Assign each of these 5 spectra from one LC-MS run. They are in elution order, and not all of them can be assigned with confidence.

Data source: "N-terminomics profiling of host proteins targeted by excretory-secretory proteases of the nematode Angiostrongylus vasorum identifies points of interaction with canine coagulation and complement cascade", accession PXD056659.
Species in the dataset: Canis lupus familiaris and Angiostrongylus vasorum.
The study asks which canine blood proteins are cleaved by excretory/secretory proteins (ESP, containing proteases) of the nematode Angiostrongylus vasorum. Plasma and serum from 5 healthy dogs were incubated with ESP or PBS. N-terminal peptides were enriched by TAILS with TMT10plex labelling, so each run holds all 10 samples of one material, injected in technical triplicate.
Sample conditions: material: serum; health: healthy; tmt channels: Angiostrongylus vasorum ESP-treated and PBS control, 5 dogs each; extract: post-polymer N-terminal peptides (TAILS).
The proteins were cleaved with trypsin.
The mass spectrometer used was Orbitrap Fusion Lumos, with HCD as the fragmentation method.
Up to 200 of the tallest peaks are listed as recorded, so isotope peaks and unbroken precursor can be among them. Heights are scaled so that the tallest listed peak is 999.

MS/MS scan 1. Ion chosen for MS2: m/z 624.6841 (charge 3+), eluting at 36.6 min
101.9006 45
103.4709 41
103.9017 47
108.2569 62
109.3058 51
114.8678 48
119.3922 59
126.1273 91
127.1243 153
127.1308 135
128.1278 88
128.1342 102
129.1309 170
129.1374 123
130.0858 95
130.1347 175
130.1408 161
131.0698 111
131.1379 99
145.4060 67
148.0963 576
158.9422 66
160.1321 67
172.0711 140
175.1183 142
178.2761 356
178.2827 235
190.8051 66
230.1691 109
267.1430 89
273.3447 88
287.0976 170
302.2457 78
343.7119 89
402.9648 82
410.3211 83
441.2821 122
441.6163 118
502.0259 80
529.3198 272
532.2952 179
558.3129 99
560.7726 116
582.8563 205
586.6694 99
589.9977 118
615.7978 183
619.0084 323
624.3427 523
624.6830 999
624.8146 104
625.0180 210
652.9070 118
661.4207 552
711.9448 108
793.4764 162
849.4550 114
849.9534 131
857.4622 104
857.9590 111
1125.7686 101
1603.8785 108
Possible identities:
- NGDYTPK[+229.1629]ATK[+229.1629]YR: 0.80
- anything else: 0.20
Interpreted peaks: 126.1273: reporter | 127.1243: reporter | 127.1308: reporter | 128.1278: reporter | 128.1342: reporter | 129.1309: reporter | 129.1374: reporter | 130.1347: reporter | 130.1408: reporter | 131.1379: reporter | 172.0711: b2 | 175.1183: y1 | 230.1691: tag ion | 287.0976: b3 | 529.3198: y9^3 | 586.6694: y11^3 | 619.0084: prec-NH3^3 | 624.6830: prec^3 | 625.0180: prec^3 isotope | 652.9070: y7-NH3^2 | 661.4207: y7^2 | 711.9448: y8^2 | 793.4764: y9^2 | 849.4550: b11^2 | 849.9534: b11^2 isotope

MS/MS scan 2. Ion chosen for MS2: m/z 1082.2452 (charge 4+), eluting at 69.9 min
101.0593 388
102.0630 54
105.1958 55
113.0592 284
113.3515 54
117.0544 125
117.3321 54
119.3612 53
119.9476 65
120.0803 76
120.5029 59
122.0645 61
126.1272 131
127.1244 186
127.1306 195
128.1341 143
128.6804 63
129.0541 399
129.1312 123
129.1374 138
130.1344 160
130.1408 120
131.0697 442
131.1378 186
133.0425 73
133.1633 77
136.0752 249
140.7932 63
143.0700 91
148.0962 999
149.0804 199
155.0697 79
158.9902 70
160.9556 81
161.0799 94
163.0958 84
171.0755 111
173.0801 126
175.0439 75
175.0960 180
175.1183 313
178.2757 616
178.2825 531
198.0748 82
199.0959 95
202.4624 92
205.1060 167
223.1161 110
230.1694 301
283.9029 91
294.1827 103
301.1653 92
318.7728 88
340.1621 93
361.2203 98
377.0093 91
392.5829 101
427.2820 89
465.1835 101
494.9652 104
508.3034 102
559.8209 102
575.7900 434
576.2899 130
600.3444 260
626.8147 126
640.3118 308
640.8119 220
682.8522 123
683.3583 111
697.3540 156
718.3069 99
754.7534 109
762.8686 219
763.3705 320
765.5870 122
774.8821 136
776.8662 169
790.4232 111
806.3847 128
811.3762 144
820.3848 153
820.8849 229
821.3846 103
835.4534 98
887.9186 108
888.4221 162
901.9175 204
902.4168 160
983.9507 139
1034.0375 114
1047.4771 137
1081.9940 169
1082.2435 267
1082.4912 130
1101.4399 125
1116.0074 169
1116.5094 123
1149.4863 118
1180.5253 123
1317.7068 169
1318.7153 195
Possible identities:
- [+229.1629]-K[+229.1629]C[+57.0215]QC[+57.0215]DELC[+57.0215]SYYQSC[+57.0215]C[+57.0215]EDYVAEC[+57.0215]K[+229.1629]PQVTR at M+2: 0.90
Interpreted peaks: 126.1272: reporter | 127.1244: reporter | 127.1306: reporter | 128.1341: reporter | 129.1312: reporter | 129.1374: reporter | 130.1344: reporter | 130.1408: reporter | 131.1378: reporter | 133.0425: imm C(cam) | 136.0752: imm Y | 175.1183: y1 | 230.1694: tag ion | 575.7900: b5^2 | 576.2899: b5^2 isotope | 600.3444: y5 | 640.3118: b6^2 | 640.8119: b6^2 isotope | 776.8662: b8^2 | 790.4232: y11^2 | 811.3762: b9-H2O^2 | 820.3848: b9^2 | 820.8849: b9^2 isotope | 821.3846: b9^2 2nd isotope | 901.9175: b10^2 | 902.4168: b10^2 isotope | 1047.4771: b12^2 | 1116.0074: y16^2 | 1116.5094: y16^2 isotope | 1317.7068: y9 | 1318.7153: y9 isotope

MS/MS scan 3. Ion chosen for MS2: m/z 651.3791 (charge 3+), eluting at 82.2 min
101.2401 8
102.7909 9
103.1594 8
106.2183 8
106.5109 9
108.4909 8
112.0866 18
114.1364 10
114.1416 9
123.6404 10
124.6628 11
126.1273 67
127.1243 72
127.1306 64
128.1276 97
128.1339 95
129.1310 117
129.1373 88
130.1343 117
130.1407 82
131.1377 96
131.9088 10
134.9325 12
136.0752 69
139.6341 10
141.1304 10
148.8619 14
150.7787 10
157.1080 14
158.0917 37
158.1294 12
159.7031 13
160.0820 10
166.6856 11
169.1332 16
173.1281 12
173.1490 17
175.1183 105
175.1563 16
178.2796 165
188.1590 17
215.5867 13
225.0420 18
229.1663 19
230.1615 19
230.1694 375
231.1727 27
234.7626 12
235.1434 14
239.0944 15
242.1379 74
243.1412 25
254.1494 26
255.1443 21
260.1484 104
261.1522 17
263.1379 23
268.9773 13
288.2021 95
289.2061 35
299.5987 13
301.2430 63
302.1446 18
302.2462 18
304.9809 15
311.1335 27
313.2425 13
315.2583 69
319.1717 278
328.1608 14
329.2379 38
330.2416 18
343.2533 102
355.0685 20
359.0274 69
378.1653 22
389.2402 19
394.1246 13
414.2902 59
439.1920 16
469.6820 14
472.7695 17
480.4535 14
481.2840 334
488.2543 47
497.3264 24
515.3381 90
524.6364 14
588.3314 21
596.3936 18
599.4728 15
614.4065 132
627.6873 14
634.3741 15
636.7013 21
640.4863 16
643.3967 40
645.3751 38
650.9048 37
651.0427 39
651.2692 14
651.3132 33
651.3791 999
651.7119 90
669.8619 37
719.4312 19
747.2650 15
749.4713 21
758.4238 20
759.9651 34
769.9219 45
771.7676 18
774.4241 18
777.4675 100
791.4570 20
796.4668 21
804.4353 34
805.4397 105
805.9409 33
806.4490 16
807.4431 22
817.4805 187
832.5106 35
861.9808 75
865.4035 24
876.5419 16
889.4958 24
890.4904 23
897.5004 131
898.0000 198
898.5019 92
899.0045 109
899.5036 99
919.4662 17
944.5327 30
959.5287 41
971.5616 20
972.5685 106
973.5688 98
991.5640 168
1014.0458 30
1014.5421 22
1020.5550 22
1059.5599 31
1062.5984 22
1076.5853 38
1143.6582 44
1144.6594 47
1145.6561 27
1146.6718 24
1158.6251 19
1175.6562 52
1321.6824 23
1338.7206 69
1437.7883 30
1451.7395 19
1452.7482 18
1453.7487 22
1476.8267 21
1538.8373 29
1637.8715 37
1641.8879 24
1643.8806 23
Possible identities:
- [+229.1629]-LATVYVDAVK[+229.1629]DSGR: 0.99
Interpreted peaks: 112.0866: imm R-NH3 | 126.1273: reporter | 127.1243: reporter | 127.1306: reporter | 128.1276: reporter | 128.1339: reporter | 129.1310: reporter | 129.1373: reporter | 130.1343: reporter | 130.1407: reporter | 131.1377: reporter | 136.0752: imm Y | 157.1080: y1-H2O | 158.0917: y1-NH3 | 175.1183: y1 | 230.1694: tag ion | 231.1727: tag ion isotope | 235.1434: internal VY-CO | 263.1379: internal VY | 302.1446: y3-NH3 | 315.2583: a1 | 319.1717: y3 | 343.2533: b1 | 378.1653: internal YVD | 414.2902: b2 | 472.7695: y7-NH3^2 | 481.2840: y7^2 | 497.3264: b3-H2O | 515.3381: b3 | 588.3314: y9^2 | 596.3936: b4-H2O | 614.4065: b4 | 643.3967: internal DAVK[+229.1629] | 645.3751: prec-H2O^3 | 651.3791: prec^3 | 651.7119: prec^3 isotope | 669.8619: y10^2 | 749.4713: a5 | 759.9651: b10^2 | 769.9219: y12^2 | 774.4241: y5-NH3 | 777.4675: b5 | 791.4570: y5 | 805.4397: y13^2 | 805.9409: y13^2 isotope | 806.4490: y13^2 2nd isotope | 817.4805: b11^2 | 876.5419: b6 | 944.5327: y7-NH3 | 991.5640: b7 | 1059.5599: y8-NH3 | 1062.5984: b8 | 1076.5853: y8 | 1143.6582: b9-H2O | 1144.6594: b9-H2O isotope | 1145.6561: b9-H2O 2nd isotope | 1158.6251: y9-NH3 | 1175.6562: y9 | 1321.6824: y10-NH3 | 1338.7206: y10 | 1437.7883: y11 | 1538.8373: y12

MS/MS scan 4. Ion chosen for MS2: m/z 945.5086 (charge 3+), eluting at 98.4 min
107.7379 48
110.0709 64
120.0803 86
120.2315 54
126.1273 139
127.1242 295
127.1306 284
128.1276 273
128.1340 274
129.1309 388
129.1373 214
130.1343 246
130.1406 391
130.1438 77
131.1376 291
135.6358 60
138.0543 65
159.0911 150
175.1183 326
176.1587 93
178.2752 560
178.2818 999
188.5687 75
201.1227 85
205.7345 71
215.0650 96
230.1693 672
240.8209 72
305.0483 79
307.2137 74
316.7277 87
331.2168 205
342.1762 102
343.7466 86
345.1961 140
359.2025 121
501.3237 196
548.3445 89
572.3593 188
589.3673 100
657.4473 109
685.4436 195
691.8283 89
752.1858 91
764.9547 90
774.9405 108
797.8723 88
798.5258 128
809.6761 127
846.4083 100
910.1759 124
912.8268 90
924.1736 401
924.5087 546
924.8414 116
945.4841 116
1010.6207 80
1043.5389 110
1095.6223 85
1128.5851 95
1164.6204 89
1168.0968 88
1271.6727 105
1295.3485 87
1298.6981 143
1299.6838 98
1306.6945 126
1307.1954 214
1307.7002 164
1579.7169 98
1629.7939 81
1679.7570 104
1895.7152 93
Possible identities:
- [+229.1629]-TLGAIIM[+15.9949]EC[+57.0215]K[+229.1629]NGEWVALNPSR at M+1: 0.85
- anything else: 0.15
Interpreted peaks: 126.1273: reporter | 127.1242: reporter | 127.1306: reporter | 128.1276: reporter | 128.1340: reporter | 129.1309: reporter | 129.1373: reporter | 130.1343: reporter | 130.1406: reporter | 130.1438: reporter | 131.1376: reporter | 159.0911: imm W | 175.1183: y1 | 230.1693: tag ion | 331.2168: b1 | 342.1762: y3-NH3 | 359.2025: y3 | 501.3237: b3 | 572.3593: b4 | 657.4473: a5 | 685.4436: b5 | 798.5258: b6 | 1128.5851: y10

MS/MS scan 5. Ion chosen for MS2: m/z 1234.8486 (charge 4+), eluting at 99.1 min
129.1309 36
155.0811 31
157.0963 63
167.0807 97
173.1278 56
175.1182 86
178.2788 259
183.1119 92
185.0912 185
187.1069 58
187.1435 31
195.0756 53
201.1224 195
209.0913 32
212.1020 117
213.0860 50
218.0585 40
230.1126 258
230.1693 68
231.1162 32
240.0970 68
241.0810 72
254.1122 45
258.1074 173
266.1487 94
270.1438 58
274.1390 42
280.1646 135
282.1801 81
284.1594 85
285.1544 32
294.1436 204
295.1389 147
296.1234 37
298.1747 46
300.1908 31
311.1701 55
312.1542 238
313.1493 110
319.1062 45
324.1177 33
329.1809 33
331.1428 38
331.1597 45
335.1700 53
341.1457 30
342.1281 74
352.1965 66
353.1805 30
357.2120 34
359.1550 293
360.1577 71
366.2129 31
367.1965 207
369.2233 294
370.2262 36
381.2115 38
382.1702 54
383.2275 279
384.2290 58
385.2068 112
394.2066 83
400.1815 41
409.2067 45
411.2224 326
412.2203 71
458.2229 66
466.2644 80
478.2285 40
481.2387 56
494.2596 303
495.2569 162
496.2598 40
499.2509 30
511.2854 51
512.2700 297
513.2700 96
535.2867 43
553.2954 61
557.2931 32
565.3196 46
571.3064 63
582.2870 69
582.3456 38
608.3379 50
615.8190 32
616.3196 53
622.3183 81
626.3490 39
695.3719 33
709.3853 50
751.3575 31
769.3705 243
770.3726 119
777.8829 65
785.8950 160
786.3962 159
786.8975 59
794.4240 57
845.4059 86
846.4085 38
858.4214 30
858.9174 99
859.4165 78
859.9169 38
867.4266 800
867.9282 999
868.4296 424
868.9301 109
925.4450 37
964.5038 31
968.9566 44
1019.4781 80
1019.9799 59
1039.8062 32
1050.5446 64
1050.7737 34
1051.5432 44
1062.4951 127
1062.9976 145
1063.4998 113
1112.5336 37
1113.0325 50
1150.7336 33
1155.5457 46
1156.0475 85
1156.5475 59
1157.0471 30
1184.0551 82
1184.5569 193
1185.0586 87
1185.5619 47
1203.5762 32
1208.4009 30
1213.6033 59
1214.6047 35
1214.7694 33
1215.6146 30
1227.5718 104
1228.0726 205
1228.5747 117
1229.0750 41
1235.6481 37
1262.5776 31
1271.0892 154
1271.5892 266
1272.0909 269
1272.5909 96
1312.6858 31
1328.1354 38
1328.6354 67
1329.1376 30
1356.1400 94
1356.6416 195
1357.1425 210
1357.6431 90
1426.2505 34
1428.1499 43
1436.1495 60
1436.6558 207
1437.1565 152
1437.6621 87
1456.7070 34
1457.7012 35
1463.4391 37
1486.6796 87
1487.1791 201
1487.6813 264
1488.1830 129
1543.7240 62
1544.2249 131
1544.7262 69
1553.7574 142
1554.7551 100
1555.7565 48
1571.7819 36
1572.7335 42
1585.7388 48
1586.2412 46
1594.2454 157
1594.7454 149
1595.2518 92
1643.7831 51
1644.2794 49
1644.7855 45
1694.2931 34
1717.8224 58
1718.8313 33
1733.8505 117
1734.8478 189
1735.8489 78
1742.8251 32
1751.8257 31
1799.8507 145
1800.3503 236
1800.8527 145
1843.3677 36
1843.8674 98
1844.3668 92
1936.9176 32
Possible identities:
- [+229.1629]-ILM[+15.9949]LHLLAADTVMEAC[+57.0215]C[+57.0215]ADGHQMATQHRDC[+57.0215]SLPYTSESK[+229.1629] at M+1: 0.30
- [+229.1629]-ILMLHLLAADTVM[+15.9949]EAC[+57.0215]C[+57.0215]ADGHQMATQHRDC[+57.0215]SLPYTSESK[+229.1629] at M+1: 0.15
- [+229.1629]-ILMLHLLAADTVMEAC[+57.0215]C[+57.0215]ADGHQM[+15.9949]ATQHRDC[+57.0215]SLPYTSESK[+229.1629] at M+1: 0.10
- anything else: 0.45
Interpreted peaks (first sequence): 129.1309: reporter | 230.1693: tag ion | 512.2700: y7-NH3^2 | 968.9566: y14^2 | 1019.4781: y15^2 | 1019.9799: y15^2 isotope | 1150.7336: b8 | 1184.5569: y18^2 | 1185.0586: y18^2 isotope | 1185.5619: y18^2 2nd isotope | 1936.9176: y14